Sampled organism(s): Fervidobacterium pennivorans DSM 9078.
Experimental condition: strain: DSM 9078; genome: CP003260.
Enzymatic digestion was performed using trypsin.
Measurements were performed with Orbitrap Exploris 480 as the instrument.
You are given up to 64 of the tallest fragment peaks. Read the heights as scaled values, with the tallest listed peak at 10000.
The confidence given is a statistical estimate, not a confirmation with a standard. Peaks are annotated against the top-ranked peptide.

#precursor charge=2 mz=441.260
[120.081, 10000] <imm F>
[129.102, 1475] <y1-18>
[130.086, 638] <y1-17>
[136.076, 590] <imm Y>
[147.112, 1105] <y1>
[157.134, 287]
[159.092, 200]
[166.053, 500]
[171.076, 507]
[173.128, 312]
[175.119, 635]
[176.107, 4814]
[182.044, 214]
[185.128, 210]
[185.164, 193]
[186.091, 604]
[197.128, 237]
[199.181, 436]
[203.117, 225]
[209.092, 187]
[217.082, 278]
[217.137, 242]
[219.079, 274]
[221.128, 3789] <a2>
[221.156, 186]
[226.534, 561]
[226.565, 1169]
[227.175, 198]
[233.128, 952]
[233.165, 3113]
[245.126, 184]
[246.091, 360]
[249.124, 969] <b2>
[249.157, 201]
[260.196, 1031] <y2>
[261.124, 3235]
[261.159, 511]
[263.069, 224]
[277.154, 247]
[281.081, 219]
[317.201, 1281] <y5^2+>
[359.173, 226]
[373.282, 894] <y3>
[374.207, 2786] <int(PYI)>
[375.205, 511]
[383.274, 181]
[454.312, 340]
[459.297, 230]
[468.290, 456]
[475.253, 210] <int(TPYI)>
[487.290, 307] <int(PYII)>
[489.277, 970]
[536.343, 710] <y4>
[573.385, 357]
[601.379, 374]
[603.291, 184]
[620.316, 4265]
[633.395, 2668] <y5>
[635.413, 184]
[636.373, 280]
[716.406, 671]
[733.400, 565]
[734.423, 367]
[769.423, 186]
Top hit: FTPYIIK
Conf.: very likely, 95%
Modifications: none | Backbone bonds with an ion: 5 of 6 | Source protein: 5'-nucleotidase/2',3'-cyclic phosphodiesterase-like hydrolase (Ferpe_0915, H9UBY3) | Taxon: Fervidobacterium pennivorans | Specificity: one end was not made by the enzyme